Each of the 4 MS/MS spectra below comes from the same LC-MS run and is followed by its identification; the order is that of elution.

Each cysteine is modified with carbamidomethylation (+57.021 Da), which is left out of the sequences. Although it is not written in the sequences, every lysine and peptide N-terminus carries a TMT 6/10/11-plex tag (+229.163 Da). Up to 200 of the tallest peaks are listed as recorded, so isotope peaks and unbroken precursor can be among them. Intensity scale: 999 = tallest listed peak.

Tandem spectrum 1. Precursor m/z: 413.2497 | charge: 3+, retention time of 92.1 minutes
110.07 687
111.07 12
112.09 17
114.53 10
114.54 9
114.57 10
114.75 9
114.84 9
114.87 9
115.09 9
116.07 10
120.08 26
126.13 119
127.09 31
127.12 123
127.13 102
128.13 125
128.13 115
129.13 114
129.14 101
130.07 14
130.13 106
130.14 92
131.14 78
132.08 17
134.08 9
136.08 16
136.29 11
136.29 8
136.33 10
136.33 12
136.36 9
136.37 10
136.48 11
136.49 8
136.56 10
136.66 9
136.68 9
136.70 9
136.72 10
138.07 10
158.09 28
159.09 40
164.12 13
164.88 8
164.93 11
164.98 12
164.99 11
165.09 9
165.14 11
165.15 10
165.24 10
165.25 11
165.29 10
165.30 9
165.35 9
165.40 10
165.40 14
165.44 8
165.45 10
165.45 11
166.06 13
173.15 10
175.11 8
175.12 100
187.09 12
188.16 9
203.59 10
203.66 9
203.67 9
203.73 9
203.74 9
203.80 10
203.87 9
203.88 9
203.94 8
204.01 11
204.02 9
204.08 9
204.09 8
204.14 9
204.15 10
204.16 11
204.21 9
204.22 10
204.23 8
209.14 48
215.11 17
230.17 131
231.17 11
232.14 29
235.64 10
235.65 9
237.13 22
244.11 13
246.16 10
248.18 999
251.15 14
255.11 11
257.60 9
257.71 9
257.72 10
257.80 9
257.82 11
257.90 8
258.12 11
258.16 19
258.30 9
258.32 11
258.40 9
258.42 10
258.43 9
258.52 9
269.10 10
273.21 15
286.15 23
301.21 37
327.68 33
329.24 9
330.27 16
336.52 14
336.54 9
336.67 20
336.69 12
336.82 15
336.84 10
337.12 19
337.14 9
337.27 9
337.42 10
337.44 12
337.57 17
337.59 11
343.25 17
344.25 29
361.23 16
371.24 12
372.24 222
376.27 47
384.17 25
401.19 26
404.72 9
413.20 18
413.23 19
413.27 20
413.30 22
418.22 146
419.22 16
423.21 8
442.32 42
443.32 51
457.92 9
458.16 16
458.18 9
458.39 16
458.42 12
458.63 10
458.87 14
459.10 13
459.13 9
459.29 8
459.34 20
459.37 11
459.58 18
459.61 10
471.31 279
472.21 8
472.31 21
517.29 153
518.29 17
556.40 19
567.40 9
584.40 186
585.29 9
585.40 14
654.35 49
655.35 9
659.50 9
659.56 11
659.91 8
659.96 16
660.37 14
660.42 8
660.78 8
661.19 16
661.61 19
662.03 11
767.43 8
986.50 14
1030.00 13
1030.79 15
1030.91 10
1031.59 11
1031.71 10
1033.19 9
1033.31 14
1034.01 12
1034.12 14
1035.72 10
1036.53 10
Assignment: AAVLHVWGR (very high, 99%)
Peaks accounted for: 110.07 (immonium H) | 111.07 (immonium H iso1) | 112.09 (immonium R-NH3) | 126.13 (reporter) | 127.12 (reporter) | 127.13 (reporter) | 128.13 (reporter) | 128.13 (reporter) | 129.13 (reporter) | 129.14 (reporter) | 130.13 (reporter) | 130.14 (reporter) | 131.14 (reporter) | 158.09 (y1-NH3) | 159.09 (immonium W) | 175.12 (y1) | 209.14 (internal HV-CO) | 215.11 (y2-NH3) | 230.17 (tag ion) | 231.17 (tag ion iso1) | 232.14 (y2) | 237.13 (internal HV) | 244.11 (internal WG) | 251.15 (internal LH) | 258.16 (internal VW-CO) | 273.21 (a1) | 286.15 (internal VW) | 301.21 (b1) | 327.68 (y5++) | 344.25 (a2) | 361.23 (b5++) | 372.24 (b2) | 401.19 (y3-NH3) | 418.22 (y3) | 419.22 (y3 iso1) | 423.21 (internal HVW) | 443.32 (a3) | 471.31 (b3) | 472.31 (b3 iso1) | 517.29 (y4) | 518.29 (y4 iso1) | 556.40 (a4) | 584.40 (b4) | 585.40 (b4 iso1) | 654.35 (y5) | 655.35 (y5 iso1) | 767.43 (y6)

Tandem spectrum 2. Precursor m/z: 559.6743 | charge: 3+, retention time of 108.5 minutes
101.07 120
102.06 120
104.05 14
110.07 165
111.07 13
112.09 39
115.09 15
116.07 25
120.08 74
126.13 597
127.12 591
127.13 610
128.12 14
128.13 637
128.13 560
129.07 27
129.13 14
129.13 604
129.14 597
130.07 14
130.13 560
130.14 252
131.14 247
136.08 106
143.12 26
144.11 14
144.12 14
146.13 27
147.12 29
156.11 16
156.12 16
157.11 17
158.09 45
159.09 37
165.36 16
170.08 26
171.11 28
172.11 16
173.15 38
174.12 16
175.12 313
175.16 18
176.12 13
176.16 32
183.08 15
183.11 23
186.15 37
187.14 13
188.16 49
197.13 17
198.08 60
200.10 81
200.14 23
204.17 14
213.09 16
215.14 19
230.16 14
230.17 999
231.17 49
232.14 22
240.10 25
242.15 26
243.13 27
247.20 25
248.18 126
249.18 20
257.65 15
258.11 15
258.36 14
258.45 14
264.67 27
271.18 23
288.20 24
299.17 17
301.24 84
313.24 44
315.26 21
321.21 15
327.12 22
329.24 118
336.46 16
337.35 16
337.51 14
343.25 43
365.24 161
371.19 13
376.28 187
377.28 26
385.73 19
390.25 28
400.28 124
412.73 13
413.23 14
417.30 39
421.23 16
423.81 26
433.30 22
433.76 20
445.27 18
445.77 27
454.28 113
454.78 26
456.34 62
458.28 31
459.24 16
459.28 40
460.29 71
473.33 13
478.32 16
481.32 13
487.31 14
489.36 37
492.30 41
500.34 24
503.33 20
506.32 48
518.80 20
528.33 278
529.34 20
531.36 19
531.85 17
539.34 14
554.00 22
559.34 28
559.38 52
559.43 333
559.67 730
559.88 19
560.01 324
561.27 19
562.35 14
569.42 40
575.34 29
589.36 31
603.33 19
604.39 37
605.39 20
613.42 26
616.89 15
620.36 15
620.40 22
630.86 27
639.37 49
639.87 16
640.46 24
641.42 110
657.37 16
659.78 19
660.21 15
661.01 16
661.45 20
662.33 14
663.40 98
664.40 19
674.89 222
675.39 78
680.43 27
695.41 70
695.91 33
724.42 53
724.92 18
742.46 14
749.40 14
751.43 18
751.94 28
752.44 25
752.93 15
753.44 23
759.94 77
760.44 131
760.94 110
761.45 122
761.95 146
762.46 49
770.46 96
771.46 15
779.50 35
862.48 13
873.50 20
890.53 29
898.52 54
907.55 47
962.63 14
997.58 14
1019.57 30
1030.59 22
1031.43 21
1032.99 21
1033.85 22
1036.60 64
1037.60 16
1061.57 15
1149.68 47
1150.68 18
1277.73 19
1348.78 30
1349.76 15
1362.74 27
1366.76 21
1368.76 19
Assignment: ALNIFDRELK (high, 90%)
Peaks accounted for: 102.06 (immonium E) | 112.09 (immonium R-NH3) | 120.08 (immonium F) | 126.13 (reporter) | 127.12 (reporter) | 127.13 (reporter) | 128.12 (reporter) | 128.13 (reporter) | 128.13 (reporter) | 129.13 (reporter) | 129.13 (reporter) | 129.14 (reporter) | 130.13 (reporter) | 130.14 (reporter) | 131.14 (reporter) | 230.17 (tag ion) | 231.17 (tag ion iso1) | 376.28 (y1) | 377.28 (y1 iso1) | 489.36 (y2) | 500.34 (a3) | 518.80 (y6++) | 528.33 (b3) | 529.34 (b3 iso1) | 554.00 (prec-NH3+++) | 559.67 (prec+++) | 560.01 (prec+++ iso1) | 575.34 (y7++) | 613.42 (a4) | 641.42 (b4) | 1019.57 (y6-NH3) | 1036.60 (y6) | 1037.60 (y6 iso1) | 1149.68 (y7) | 1150.68 (y7 iso1)

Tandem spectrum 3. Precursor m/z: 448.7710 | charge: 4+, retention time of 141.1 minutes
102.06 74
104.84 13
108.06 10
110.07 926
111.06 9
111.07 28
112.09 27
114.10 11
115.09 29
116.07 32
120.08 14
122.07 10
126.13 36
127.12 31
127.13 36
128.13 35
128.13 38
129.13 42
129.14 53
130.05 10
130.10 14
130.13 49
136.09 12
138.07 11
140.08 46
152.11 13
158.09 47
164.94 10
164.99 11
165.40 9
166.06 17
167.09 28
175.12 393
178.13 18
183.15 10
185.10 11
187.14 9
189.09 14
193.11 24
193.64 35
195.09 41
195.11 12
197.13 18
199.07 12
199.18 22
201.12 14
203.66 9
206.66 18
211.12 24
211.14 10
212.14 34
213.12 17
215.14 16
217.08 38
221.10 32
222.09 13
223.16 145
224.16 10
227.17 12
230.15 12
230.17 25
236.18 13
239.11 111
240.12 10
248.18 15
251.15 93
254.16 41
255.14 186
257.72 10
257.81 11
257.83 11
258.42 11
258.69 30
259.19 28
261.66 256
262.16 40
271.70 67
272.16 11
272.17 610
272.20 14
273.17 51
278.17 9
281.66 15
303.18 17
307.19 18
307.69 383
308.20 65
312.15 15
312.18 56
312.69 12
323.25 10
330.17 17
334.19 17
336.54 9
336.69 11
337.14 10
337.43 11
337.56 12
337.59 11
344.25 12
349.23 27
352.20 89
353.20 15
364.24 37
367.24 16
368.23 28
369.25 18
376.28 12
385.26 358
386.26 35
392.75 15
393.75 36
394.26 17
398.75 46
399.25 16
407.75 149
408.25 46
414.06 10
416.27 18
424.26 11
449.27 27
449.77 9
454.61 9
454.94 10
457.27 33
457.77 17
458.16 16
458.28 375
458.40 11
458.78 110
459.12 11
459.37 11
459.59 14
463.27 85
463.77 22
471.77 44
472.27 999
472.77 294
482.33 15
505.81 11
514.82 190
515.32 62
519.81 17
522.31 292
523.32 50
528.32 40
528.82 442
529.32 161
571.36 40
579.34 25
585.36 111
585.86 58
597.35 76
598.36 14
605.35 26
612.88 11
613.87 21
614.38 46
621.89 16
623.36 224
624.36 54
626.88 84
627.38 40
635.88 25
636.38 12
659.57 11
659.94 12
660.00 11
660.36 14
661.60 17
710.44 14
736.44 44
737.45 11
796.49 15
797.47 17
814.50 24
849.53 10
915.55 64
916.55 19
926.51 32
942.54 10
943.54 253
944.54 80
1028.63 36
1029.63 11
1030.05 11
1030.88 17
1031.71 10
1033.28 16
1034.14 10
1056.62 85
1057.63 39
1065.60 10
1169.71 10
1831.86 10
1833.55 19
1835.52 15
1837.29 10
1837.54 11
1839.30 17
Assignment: RLDLSELLTHIPR (very high, 99%)
Peaks accounted for: 102.06 (immonium E) | 110.07 (immonium H) | 111.07 (immonium H iso1) | 112.09 (immonium R-NH3) | 126.13 (reporter) | 127.12 (reporter) | 127.13 (reporter) | 128.13 (reporter) | 128.13 (reporter) | 129.13 (reporter) | 129.14 (reporter) | 130.13 (reporter) | 158.09 (y1-NH3) | 175.12 (y1) | 183.15 (internal IP-CO) | 187.14 (internal LT-CO) | 189.09 (internal SE-CO) | 193.64 (b1++) | 197.13 (internal LT-H2O) | 199.07 (internal SE-H2O) | 199.18 (internal LL-CO) | 201.12 (internal LS) | 211.12 (internal TH-CO) | 211.14 (internal IP) | 215.14 (internal LT) | 217.08 (internal SE) | 221.10 (internal TH-H2O) | 223.16 (internal HI-CO) | 224.16 (internal HI-CO iso1) | 227.17 (internal LL) | 230.17 (tag ion) | 239.11 (internal TH) | 240.12 (internal TH iso1) | 251.15 (internal HI) | 254.16 (y2-H2O) | 255.14 (y2-NH3) | 261.66 (y4++) | 262.16 (y4++ iso1) | 272.17 (y2) | 273.17 (y2 iso1) | 303.18 (y5-H2O++) | 307.69 (b3++) | 308.20 (b3++ iso1) | 312.15 (internal LSE-H2O) | 312.18 (y5++) | 312.69 (y5++ iso1) | 330.17 (internal LSE) | 334.19 (internal LTH-H2O) | 352.20 (internal LTH) | 353.20 (internal LTH iso1) | 364.24 (b4++) | 367.24 (y3-H2O) | 368.23 (y3-NH3) | 385.26 (y3) | 386.26 (y3 iso1) | 398.75 (b5-H2O++) | 399.25 (b5-H2O++ iso1) | 407.75 (b5++) | 408.25 (b5++ iso1) | 416.27 (y7-H2O++) | 457.27 (internal ELLT) | 463.27 (b6-H2O++) | 463.77 (b6-H2O++ iso1) | 472.27 (b6++) | 472.77 (b6++ iso1) | 482.33 (b2-NH3) | 519.81 (b7-H2O++) | 522.31 (y4) | 523.32 (y4 iso1) | 528.82 (b7++) | 529.32 (b7++ iso1) | 585.36 (b8++) | 585.86 (b8++ iso1) | 597.35 (b3-NH3) | 598.36 (b3-NH3 iso1) | 605.35 (y5-H2O) | 614.38 (b3) | 623.36 (y5) | 624.36 (y5 iso1) | 626.88 (b9-H2O++) | 627.38 (b9-H2O++ iso1) | 635.88 (b9++) | 636.38 (b9++ iso1) | 710.44 (b4-NH3) | 736.44 (y6) | 737.45 (y6 iso1) | 796.49 (b5-H2O) | 797.47 (b5-NH3) | 814.50 (b5) | 849.53 (y7) | 915.55 (a6) | 916.55 (a6 iso1) | 926.51 (b6-NH3) | 943.54 (b6) | 944.54 (b6 iso1) | 1028.63 (a7) | 1029.63 (a7 iso1) | 1056.62 (b7) | 1057.63 (b7 iso1) | 1065.60 (y9) | 1169.71 (b8)

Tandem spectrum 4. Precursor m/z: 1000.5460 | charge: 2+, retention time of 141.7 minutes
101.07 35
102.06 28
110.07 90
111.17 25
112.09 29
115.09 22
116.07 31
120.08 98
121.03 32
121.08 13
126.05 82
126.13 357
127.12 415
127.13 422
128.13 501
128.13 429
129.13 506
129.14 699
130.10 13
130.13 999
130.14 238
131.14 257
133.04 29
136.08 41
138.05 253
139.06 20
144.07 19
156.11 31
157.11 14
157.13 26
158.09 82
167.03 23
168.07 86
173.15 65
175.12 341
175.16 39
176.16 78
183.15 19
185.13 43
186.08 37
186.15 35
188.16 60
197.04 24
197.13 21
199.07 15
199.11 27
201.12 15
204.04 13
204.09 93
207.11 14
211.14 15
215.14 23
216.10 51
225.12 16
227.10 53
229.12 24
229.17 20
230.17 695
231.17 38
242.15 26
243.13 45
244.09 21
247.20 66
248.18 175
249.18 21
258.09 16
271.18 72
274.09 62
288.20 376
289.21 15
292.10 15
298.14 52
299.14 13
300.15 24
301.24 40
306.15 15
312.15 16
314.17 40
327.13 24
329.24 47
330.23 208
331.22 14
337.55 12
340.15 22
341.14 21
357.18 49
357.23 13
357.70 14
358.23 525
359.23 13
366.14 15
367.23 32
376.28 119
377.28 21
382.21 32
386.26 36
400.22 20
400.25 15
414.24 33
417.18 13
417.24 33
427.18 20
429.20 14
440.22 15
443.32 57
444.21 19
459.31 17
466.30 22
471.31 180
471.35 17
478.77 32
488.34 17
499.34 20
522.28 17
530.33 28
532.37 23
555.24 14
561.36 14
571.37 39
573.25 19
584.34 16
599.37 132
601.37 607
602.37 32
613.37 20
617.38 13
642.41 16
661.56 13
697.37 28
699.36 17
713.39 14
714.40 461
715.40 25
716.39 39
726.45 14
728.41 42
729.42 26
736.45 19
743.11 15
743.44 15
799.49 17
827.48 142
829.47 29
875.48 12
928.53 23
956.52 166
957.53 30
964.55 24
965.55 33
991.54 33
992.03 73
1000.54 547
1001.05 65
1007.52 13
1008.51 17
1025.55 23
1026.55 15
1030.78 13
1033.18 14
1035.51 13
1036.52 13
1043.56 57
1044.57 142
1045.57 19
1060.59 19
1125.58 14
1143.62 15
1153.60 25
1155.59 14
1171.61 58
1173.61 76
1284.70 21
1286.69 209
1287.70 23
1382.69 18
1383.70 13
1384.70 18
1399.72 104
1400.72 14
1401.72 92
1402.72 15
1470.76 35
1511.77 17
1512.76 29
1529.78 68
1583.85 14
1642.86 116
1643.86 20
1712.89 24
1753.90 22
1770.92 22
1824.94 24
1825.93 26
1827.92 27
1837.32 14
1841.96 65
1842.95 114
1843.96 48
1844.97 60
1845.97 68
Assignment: QLQDIESQLDALELR (very high, 99%)
Peaks accounted for: 101.07 (immonium Q) | 102.06 (immonium E) | 112.09 (immonium R-NH3) | 126.13 (reporter) | 127.12 (reporter) | 127.13 (reporter) | 128.13 (reporter) | 128.13 (reporter) | 129.13 (reporter) | 129.14 (reporter) | 130.13 (reporter) | 130.14 (reporter) | 131.14 (reporter) | 157.11 (y1-H2O) | 157.13 (internal AL-CO) | 158.09 (y1-NH3) | 175.12 (y1) | 185.13 (internal AL) | 201.12 (internal DI-CO) | 215.14 (internal IE-CO) | 216.10 (internal SQ) | 225.12 (internal IE-H2O) | 229.12 (internal DI) | 230.17 (tag ion) | 231.17 (tag ion iso1) | 242.15 (internal LQ) | 243.13 (internal IE) | 244.09 (internal QD) | 271.18 (y2-NH3) | 288.20 (y2) | 289.21 (y2 iso1) | 300.15 (internal LDA) | 314.17 (internal ALE) | 330.23 (a1) | 357.18 (internal LQD) | 358.23 (b1) | 359.23 (b1 iso1) | 400.22 (y3-NH3) | 417.24 (y3) | 429.20 (internal DALE) | 443.32 (a2) | 444.21 (internal SQLD) | 471.31 (b2) | 530.33 (y4) | 571.37 (a3) | 584.34 (y5-NH3) | 599.37 (b3) | 601.37 (y5) | 602.37 (y5 iso1) | 697.37 (b4-NH3) | 699.36 (y6-NH3) | 714.40 (b4) | 715.40 (b4 iso1) | 716.39 (y6) | 799.49 (a5) | 827.48 (b5) | 829.47 (y7) | 928.53 (a6) | 956.52 (b6) | 957.53 (b6 iso1) | 991.54 (prec-H2O++) | 992.03 (prec-NH3++) | 1000.54 (prec++) | 1001.05 (prec++ iso1) | 1025.55 (b7-H2O) | 1026.55 (b7-H2O iso1) | 1043.56 (b7) | 1044.57 (y9) | 1045.57 (y9 iso1) | 1143.62 (a8) | 1153.60 (b8-H2O) | 1155.59 (y10-H2O) | 1171.61 (b8) | 1173.61 (y10) | 1284.70 (b9) | 1286.69 (y11) | 1287.70 (y11 iso1) | 1382.69 (b10-NH3) | 1383.70 (b10-NH3 iso1) | 1384.70 (y12-NH3) | 1399.72 (b10) | 1400.72 (b10 iso1) | 1401.72 (y12) | 1402.72 (y12 iso1) | 1470.76 (b11) | 1511.77 (y13-H2O) | 1512.76 (y13-NH3) | 1529.78 (y13) | 1583.85 (b12) | 1642.86 (y14) | 1643.86 (y14 iso1) | 1712.89 (b13)

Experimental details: This sample is of Mus musculus origin. Primary mouse lung fibroblasts were adapted for two weeks to different temperatures and medium osmolarities to study proteome and phosphoproteome adaptation to changes in water potential. Ten samples (five conditions in duplicate) were TMT-labelled, pooled and fractionated. Recorded for this sample: material: primary lung fibroblasts; tmt channels: control, hypoosmotic, hyperosmotic, low temperature, high temperature (duplicates) mixed in one run. Cleaved with trypsin. Instrument: Q Exactive (fragmentation by HCD).